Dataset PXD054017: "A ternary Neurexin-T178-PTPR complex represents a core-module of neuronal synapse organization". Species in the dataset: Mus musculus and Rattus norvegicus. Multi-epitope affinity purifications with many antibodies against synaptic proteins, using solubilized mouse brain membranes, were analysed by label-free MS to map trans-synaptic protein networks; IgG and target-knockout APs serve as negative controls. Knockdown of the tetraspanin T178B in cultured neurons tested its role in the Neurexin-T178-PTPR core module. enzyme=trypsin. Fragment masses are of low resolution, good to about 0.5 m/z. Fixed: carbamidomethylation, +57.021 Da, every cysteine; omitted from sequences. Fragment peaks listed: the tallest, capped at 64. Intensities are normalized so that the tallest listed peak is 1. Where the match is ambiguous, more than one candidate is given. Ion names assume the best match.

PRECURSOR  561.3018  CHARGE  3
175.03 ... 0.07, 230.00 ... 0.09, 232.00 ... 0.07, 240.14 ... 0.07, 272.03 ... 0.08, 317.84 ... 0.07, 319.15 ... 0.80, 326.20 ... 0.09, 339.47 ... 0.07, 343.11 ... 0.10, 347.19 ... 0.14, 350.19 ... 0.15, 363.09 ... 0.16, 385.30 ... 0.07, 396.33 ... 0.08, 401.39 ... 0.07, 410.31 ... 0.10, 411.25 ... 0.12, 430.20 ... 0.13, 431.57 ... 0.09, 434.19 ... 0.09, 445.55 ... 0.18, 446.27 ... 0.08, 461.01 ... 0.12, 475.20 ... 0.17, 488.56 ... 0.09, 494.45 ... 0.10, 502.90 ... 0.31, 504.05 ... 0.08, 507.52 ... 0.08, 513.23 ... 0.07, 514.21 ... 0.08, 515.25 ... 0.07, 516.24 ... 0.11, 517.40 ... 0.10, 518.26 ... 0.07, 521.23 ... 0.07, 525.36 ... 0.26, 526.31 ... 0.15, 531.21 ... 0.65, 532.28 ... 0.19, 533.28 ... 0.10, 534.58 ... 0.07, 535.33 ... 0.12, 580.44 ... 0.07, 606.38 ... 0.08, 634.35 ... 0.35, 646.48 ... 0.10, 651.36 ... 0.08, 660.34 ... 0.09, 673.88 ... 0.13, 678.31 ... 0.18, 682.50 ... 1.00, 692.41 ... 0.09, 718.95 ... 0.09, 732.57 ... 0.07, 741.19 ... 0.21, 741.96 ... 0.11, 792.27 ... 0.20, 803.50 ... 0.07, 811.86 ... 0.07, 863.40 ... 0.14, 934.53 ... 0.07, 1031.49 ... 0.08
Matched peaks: y1 = 175.03 | y3 = 319.15 | y4 = 434.19 | y5 = 531.21 | y6 = 678.31 | y7 = 792.27 | y8 = 863.40 | y9 = 934.53 | y10 = 1031.49 | y10++ = 516.24 | b5 = 580.44 | b6 = 651.36 | b6++ = 326.20 | b10++ = 502.90 | b13++ = 682.50 | y5-H2O = 513.23 | y5-NH3 = 514.21 | y6-H2O = 660.34 | b6-NH3 = 634.35 | b8-H2O++ = 401.39 | b3 or b8++ = 410.31 | y5 iso1 = 532.28
Sequence: RRPAVAPAANFPDSGR 99%
Chemical formula: C72H116N26O21
Calculated mass: 1680.8808 Da
Error: +1.6 ppm
Share of listed intensity explained: 53%
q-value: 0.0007
Measured neutral mass: 1680.884 Da
Stretches of unproven order: R1-V5, S14-G15